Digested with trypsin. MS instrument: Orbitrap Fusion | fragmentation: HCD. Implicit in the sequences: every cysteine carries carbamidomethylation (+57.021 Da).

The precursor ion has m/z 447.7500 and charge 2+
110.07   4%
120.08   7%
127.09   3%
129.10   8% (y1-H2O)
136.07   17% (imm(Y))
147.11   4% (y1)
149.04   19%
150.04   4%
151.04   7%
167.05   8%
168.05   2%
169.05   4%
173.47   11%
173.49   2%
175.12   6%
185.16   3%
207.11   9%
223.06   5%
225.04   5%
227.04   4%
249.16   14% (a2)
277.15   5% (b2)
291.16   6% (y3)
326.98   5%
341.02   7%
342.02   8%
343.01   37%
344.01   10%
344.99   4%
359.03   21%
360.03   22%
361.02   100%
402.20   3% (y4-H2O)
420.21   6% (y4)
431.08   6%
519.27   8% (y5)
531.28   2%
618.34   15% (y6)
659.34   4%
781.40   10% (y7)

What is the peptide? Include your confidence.
#1 IYVVEGSK, near certain

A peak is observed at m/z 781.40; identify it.
m/z 781.40 is due to y7, that is, the last 7 residues (YVVEGSK), charge 1+.

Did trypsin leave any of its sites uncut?
No missed sites.